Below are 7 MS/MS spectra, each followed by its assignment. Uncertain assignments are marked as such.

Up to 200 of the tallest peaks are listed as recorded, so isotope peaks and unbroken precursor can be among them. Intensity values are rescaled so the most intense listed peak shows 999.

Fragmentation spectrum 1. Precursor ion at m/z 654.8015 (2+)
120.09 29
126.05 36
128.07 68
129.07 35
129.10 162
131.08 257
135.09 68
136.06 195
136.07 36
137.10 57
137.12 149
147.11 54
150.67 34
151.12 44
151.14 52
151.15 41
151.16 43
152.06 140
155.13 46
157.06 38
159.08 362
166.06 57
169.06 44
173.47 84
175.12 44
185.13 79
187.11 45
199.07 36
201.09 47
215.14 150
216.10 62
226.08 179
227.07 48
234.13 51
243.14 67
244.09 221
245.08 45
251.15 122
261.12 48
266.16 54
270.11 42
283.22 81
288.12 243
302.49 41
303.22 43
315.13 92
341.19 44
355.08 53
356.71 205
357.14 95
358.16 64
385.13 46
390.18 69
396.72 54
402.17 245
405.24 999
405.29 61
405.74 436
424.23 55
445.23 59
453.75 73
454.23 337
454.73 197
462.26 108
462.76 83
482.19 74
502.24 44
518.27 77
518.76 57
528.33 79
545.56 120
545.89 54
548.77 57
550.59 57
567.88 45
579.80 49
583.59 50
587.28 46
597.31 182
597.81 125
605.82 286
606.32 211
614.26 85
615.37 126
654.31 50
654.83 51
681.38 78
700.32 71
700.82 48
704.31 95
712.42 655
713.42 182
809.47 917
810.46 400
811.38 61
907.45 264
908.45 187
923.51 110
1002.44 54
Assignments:
m/z 129.10: y1-H2O
m/z 131.08: a2
m/z 147.11: y1
m/z 159.08: b2
m/z 201.09: internal-AE
m/z 216.10: internal-EN-CO
m/z 226.08: internal-EN-H2O
m/z 244.09: internal-EN
m/z 270.11: b3-H2O
m/z 288.12: b3
m/z 303.22: y2
m/z 315.13: internal-AEN
m/z 356.71: y7-H3PO4++
m/z 385.13: b4-NH3
m/z 402.17: b4
m/z 405.24: y8-H3PO4++
m/z 405.74: y8-H3PO4++ M+1
m/z 445.23: y8-H2O++
m/z 454.23: y8++
m/z 454.73: y8++ M+1
m/z 462.26: y9-H3PO4++
m/z 462.76: y9-H3PO4++ M+1
m/z 482.19: b5-NH3
m/z 502.24: y9-H2O++
m/z 528.33: y5-H3PO4
m/z 605.82: precursor-H3PO4++
m/z 606.32: precursor-H3PO4++ M+1
m/z 615.37: y6-H3PO4
m/z 712.42: y7-H3PO4
m/z 713.42: y7-H3PO4 M+1
m/z 809.47: y8-H3PO4
m/z 810.46: y8-H3PO4 M+1
m/z 907.45: y8
m/z 908.45: y8 M+1
m/z 923.51: y9-H3PO4
Best hit: SAENPPSGS[Phospho]VRK
Confidence in the match: 80%
Also possible: SAENPPS[Phospho]GSVRK (confidence 15%)
The fragments leave the site open.

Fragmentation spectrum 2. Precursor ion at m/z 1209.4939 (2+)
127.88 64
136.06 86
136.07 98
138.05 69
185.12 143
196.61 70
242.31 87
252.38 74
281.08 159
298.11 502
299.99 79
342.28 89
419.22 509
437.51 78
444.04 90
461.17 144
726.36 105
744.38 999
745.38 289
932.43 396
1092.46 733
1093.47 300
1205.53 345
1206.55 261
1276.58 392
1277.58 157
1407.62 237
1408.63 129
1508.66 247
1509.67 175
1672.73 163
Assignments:
m/z 136.07: imm Y
m/z 185.12: y1
m/z 298.11: b3-H3PO4
m/z 419.22: y3
m/z 461.17: b4-H3PO4
m/z 726.36: y6-H2O
m/z 744.38: y6
m/z 745.38: y6 M+1
m/z 932.43: y8
m/z 1092.46: y9
m/z 1093.47: y9 M+1
m/z 1205.53: y10
m/z 1206.55: y10 M+1
m/z 1276.58: y11
m/z 1277.58: y11 M+1
m/z 1407.62: y12
m/z 1408.63: y12 M+1
m/z 1508.66: y13
m/z 1509.67: y13 M+1
Best hit: NNS[Phospho]YTSYTMAIC[Carbamidomethyl]GMPLDSFR[Label:13C(6)15N(4)]
Confidence in the match: 60%
Also possible: NNSYTS[Phospho]YTMAIC[Carbamidomethyl]GMPLDSFR[Label:13C(6)15N(4)] (confidence 25%); NNSYT[Phospho]SYTMAIC[Carbamidomethyl]GMPLDSFR[Label:13C(6)15N(4)] (confidence 10%)
The fragments leave the site open.

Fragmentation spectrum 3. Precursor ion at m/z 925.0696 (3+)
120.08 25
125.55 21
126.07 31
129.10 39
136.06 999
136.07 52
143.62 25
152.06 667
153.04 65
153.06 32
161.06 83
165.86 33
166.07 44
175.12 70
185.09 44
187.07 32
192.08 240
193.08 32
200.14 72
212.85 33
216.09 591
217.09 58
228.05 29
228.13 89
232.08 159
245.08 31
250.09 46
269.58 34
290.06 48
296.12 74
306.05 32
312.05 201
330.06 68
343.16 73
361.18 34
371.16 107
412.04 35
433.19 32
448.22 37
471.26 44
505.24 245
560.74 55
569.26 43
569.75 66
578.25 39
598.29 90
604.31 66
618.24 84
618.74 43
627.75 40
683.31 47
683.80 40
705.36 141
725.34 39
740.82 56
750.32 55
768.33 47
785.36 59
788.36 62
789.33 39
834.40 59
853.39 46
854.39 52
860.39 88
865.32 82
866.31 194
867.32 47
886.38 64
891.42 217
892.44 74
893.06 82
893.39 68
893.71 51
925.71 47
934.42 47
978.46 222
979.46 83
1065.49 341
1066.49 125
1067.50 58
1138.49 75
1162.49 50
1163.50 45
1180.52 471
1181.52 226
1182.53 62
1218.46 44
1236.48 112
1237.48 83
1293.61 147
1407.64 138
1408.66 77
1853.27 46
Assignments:
m/z 175.12: y1
m/z 343.16: internal-NID
m/z 361.18: y3
m/z 371.16: internal-EPSG
m/z 448.22: y4
m/z 505.24: y5
m/z 578.25: b11-H3PO4++
m/z 598.29: internal-PSGEIN
m/z 604.31: y6
m/z 618.24: b11-H2O++
m/z 618.74: b11-H2O++ M+1
m/z 683.80: b12++
m/z 705.36: y7
m/z 740.82: b13++
m/z 785.36: b7-H3PO4
m/z 788.36: b14-H2O++
m/z 834.40: y8
m/z 865.32: b7-H2O
m/z 866.31: b7-NH3
m/z 867.32: b7-NH3 M+1
m/z 891.42: y9
m/z 892.44: y9 M+1
m/z 978.46: y10
m/z 979.46: y10 M+1
m/z 1065.49: y11
m/z 1066.49: y11 M+1
m/z 1067.50: y11 M+2
m/z 1162.49: y12-H2O
m/z 1163.50: y12-H2O M+1
m/z 1180.52: y12
m/z 1181.52: y12 M+1
m/z 1182.53: y12 M+2
m/z 1236.48: b11-NH3
m/z 1237.48: b11-NH3 M+1
m/z 1293.61: y13
m/z 1407.64: y14
m/z 1408.66: y14 M+1
Best hit: QTS[Phospho]NRSEPSGEINIDSSGETVGSGER
Confidence in the match: 45%
Also possible: QT[Phospho]SNRSEPSGEINIDSSGETVGSGER (confidence 30%); QTSNRS[Phospho]EPSGEINIDSSGETVGSGER (confidence 20%)
The fragments leave the site open.

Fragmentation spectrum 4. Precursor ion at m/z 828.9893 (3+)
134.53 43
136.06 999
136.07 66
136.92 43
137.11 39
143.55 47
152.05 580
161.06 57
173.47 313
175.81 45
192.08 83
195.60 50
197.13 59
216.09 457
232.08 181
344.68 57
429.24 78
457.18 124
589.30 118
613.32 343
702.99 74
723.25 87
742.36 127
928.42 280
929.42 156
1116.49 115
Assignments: -
Best hit: unidentified

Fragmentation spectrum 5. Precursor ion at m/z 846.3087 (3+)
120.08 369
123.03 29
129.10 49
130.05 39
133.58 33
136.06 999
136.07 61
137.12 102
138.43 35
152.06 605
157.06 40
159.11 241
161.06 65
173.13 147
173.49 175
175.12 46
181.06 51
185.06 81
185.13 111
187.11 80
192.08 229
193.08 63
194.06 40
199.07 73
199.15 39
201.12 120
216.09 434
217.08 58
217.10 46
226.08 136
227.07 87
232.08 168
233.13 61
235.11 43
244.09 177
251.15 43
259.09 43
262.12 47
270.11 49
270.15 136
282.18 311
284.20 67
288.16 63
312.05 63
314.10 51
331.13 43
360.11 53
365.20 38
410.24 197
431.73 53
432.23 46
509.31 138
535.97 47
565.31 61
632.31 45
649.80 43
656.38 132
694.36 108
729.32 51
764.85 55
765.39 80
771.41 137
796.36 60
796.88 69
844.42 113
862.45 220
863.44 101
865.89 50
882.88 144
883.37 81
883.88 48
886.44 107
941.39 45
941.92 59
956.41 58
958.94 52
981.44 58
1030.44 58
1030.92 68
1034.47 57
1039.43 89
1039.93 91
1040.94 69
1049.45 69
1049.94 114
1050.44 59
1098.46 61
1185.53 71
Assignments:
m/z 120.08: imm F
m/z 185.13: y1
m/z 226.08: b2-H2O
m/z 227.07: b2-NH3
m/z 244.09: b2
m/z 282.18: y2
m/z 314.10: b3-NH3
m/z 331.13: b3
m/z 410.24: y3
m/z 509.31: y4
m/z 656.38: y5
m/z 771.41: y6
m/z 886.44: y7
m/z 1185.53: y10-H3PO4
Best hit: NESEDNK[Label:13C(6)15N(2)]FS[Phospho]DDS[Phospho]DDDFVQPR[Label:13C(6)15N(4)]
Confidence in the match: 90%
Also possible: NES[Phospho]EDNK[Label:13C(6)15N(2)]FSDDS[Phospho]DDDFVQPR[Label:13C(6)15N(4)] (confidence 5%)
The fragments leave the site open.

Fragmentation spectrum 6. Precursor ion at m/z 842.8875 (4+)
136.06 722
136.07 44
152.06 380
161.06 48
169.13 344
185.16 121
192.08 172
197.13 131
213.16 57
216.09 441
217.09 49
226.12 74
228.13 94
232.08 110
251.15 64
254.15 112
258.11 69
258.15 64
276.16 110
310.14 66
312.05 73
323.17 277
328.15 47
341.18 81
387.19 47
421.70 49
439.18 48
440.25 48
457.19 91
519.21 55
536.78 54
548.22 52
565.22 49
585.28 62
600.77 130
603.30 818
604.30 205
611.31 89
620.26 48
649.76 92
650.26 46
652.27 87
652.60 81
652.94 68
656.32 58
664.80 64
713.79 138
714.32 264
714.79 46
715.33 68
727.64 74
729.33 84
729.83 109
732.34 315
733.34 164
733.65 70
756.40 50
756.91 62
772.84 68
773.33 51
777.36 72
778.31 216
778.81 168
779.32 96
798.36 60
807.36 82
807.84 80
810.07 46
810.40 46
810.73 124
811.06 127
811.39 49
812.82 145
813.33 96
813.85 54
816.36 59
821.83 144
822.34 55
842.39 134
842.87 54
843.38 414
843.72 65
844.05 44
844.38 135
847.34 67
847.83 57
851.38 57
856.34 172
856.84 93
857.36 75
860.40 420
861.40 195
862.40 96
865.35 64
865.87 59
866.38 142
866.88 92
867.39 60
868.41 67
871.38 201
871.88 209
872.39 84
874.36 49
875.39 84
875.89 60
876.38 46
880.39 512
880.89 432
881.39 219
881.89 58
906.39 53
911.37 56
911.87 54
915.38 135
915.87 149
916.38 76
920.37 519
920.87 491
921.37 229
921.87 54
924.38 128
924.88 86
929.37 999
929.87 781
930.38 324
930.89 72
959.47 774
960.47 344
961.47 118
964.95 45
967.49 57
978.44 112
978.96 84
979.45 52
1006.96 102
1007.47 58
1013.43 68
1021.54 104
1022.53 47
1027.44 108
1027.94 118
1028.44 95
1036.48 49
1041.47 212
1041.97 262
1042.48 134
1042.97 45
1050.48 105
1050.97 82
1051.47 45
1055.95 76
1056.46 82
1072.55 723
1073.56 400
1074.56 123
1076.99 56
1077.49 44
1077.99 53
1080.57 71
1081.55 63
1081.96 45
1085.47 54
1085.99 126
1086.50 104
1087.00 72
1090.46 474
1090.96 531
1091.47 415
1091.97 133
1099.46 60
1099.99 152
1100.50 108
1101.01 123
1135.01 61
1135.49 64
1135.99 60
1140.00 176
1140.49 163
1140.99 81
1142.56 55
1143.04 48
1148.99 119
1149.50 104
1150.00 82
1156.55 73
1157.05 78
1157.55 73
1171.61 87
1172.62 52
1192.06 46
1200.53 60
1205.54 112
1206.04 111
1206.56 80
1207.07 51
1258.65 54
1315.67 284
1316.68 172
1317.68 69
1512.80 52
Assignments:
m/z 169.13: internal-PV-CO
m/z 185.16: internal-VI-CO
m/z 197.13: internal-PV
m/z 213.16: internal-VI
m/z 226.12: internal-QP
m/z 228.13: internal-VQ
m/z 254.15: internal-PVG
m/z 258.11: internal-QE
m/z 258.15: y2-H2O
m/z 276.16: y2
m/z 310.14: internal-EPT-H2O
m/z 328.15: internal-EPT
m/z 341.18: internal-PVGS
m/z 387.19: y3-H2O
m/z 421.70: y7-H2O++
m/z 440.25: internal-PVGSV
m/z 457.19: internal-EPTE
m/z 519.21: b13+++
m/z 536.78: y9++
m/z 548.22: b14+++
m/z 585.28: y5-H2O
m/z 600.77: b11-H3PO4++
m/z 603.30: y5
m/z 604.30: y5 M+1
m/z 649.76: b11++
m/z 650.26: b11++ M+1
m/z 652.27: b17+++
m/z 652.60: b17+++ M+1
m/z 652.94: b17+++ M+2
m/z 664.80: b12-H3PO4++
m/z 713.79: b12++
m/z 729.33: b13-H3PO4++
m/z 729.83: b13-H3PO4++ M+1
m/z 732.34: y6
m/z 733.34: y6 M+1
m/z 756.40: y14++
m/z 756.91: y14++ M+1
m/z 772.84: b14-H3PO4++
m/z 773.33: b14-H3PO4++ M+1
m/z 778.31: b13++
m/z 778.81: b13++ M+1
m/z 779.32: b13++ M+2
m/z 812.82: b14-H2O++
m/z 813.33: b14-H2O++ M+1
m/z 816.36: b15-H3PO4++
m/z 821.83: b14++
m/z 822.34: b14++ M+1
m/z 860.40: y7
m/z 861.40: y7 M+1
m/z 862.40: y7 M+2
m/z 865.35: b15++
m/z 880.39: b16-H3PO4++
m/z 880.89: b16-H3PO4++ M+1
m/z 881.39: b16-H3PO4++ M+2
m/z 881.89: b16-H3PO4++ M+3
m/z 920.37: b16-H2O++
m/z 920.87: b16-H2O++ M+1
m/z 921.37: b16-H2O++ M+2
m/z 921.87: b16-H2O++ M+3
m/z 929.37: b16++
m/z 929.87: b16++ M+1
m/z 930.38: b16++ M+2
m/z 930.89: b16++ M+3
m/z 959.47: y8
m/z 960.47: y8 M+1
m/z 961.47: y8 M+2
m/z 978.44: b18-H3PO4++
m/z 978.96: b18-H3PO4++ M+1
m/z 979.45: b18-H3PO4++ M+2
m/z 1006.96: b19-H3PO4++
m/z 1007.47: b19-H3PO4++ M+1
m/z 1027.44: b18++
m/z 1027.94: b18++ M+1
m/z 1028.44: b18++ M+2
m/z 1050.48: b20-H3PO4++
m/z 1050.97: b20-H3PO4++ M+1
m/z 1051.47: b20-H3PO4++ M+2
m/z 1055.95: b19++
m/z 1056.46: b19++ M+1
m/z 1072.55: y9
m/z 1073.56: y9 M+1
m/z 1074.56: y9 M+2
m/z 1090.46: b20-H2O++
m/z 1090.96: b20-H2O++ M+1
m/z 1091.47: b20-H2O++ M+2
m/z 1091.97: b20-H2O++ M+3
m/z 1099.46: b20++
m/z 1140.00: b21-H2O++
m/z 1140.49: b21-H2O++ M+1
m/z 1140.99: b21-H2O++ M+2
m/z 1148.99: b21++
m/z 1149.50: b21++ M+1
m/z 1150.00: b21++ M+2
m/z 1156.55: b22-H3PO4++
m/z 1157.05: b22-H3PO4++ M+1
m/z 1157.55: b22-H3PO4++ M+2
m/z 1171.61: y10
m/z 1172.62: y10 M+1
m/z 1200.53: b11-H3PO4
m/z 1205.54: b22++
m/z 1206.04: b22++ M+1
m/z 1258.65: y11
m/z 1315.67: y12
m/z 1316.68: y12 M+1
m/z 1317.68: y12 M+2
Best hit: TRS[Phospho]QSSERGNDQESSQPVGSVIVQEPTEEK
Confidence in the match: 35%
Also possible: TRSQS[Phospho]SERGNDQESSQPVGSVIVQEPTEEK (confidence 25%); T[Phospho]RSQSSERGNDQESSQPVGSVIVQEPTEEK (confidence 20%); TRSQSS[Phospho]ERGNDQESSQPVGSVIVQEPTEEK (confidence 10%)
The fragments leave the site open.

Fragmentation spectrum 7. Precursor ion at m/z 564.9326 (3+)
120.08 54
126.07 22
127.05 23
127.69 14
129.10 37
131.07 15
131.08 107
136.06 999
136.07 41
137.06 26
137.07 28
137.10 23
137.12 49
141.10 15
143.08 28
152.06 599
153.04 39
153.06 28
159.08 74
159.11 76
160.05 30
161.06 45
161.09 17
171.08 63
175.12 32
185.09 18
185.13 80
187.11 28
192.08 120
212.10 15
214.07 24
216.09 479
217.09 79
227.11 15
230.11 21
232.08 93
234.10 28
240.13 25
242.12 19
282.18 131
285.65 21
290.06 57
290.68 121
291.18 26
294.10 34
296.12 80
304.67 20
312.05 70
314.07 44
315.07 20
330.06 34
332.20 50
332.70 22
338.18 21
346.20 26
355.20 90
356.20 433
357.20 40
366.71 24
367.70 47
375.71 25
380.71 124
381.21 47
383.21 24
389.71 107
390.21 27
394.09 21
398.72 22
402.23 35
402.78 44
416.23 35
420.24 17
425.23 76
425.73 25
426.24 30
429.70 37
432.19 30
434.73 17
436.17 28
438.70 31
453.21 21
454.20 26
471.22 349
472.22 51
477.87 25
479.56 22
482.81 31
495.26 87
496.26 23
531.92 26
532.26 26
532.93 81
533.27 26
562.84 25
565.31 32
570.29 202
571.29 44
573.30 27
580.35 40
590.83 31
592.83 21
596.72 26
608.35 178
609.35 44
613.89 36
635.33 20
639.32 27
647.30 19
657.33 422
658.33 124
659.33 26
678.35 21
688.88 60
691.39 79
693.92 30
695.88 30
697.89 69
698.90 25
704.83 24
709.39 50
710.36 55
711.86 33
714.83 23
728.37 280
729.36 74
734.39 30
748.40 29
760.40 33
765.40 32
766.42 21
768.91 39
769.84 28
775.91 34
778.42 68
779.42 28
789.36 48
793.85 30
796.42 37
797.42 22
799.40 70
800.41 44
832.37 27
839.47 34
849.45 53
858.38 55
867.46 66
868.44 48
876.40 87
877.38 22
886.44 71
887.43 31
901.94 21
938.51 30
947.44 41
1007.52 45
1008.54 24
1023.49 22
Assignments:
m/z 185.13: y1
m/z 212.10: internal-SAA-H2O
m/z 227.11: y4-H2O++
m/z 230.11: internal-SAA
m/z 285.65: y5++
m/z 304.67: b6-H3PO4++
m/z 338.18: b3-NH3
m/z 355.20: b3
m/z 356.20: y3
m/z 357.20: y3 M+1
m/z 398.72: b8-H3PO4++
m/z 438.70: b8-H2O++
m/z 453.21: y4-H2O
m/z 454.20: y4-NH3
m/z 471.22: y4
m/z 472.22: y4 M+1
m/z 495.26: b5-H3PO4
m/z 496.26: b5-H3PO4 M+1
m/z 570.29: y5
m/z 571.29: y5 M+1
m/z 608.35: b6-H3PO4
m/z 609.35: b6-H3PO4 M+1
m/z 639.32: y6-H2O
m/z 657.33: y6
m/z 658.33: y6 M+1
m/z 659.33: y6 M+2
m/z 709.39: b7-H3PO4
m/z 710.36: y7-H2O
m/z 728.37: y7
m/z 729.36: y7 M+1
m/z 789.36: b7-H2O
m/z 796.42: b8-H3PO4
m/z 797.42: b8-H3PO4 M+1
m/z 799.40: y8
m/z 800.41: y8 M+1
m/z 867.46: b9-H3PO4
m/z 868.44: y9-H2O
m/z 876.40: b8-H2O
m/z 877.38: b8-NH3
m/z 886.44: y9
m/z 887.43: y9 M+1
m/z 938.51: b10-H3PO4
m/z 947.44: b9-H2O
Best hit: SR[Label:13C(6)15N(4)]TAS[Phospho]LTSAASVDGNR[Label:13C(6)15N(4)]
Confidence in the match: 70%
Also possible: S[Phospho]R[Label:13C(6)15N(4)]TASLTSAASVDGNR[Label:13C(6)15N(4)] (confidence 25%); SR[Label:13C(6)15N(4)]T[Phospho]ASLTSAASVDGNR[Label:13C(6)15N(4)] (confidence 5%)
The fragments leave the site open.

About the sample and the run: Organism: Homo sapiens. Data were collected on Orbitrap Fusion.